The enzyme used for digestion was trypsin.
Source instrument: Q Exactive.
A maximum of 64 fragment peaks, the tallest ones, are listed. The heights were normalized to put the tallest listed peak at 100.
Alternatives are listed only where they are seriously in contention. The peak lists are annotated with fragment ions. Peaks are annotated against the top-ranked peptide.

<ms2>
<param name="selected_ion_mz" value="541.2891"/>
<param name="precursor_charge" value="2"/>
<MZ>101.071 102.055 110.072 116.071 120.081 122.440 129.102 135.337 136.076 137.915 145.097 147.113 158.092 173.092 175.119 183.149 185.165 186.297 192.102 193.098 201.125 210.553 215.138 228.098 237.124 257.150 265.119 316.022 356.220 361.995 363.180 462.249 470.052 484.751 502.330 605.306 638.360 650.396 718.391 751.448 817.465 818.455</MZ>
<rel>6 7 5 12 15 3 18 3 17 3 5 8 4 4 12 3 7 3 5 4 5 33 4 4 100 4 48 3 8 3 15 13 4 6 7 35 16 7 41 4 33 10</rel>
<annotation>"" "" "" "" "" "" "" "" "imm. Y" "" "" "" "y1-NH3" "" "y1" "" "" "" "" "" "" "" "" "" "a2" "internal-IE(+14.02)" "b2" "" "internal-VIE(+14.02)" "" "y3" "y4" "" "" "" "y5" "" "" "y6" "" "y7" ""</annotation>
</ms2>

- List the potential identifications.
  - TYVIE(+14.02)VMGR (confidence 90%)

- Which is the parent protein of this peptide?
  ATP-dependent 6-phosphofructokinase (pfkA, O34529), residues 163 to 171.

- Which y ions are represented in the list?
  y1, y3, y4, y5, y6 and y7.

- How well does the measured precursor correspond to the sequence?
  Taking 541.2892 as the calculated m/z, the error equals -0.1 ppm.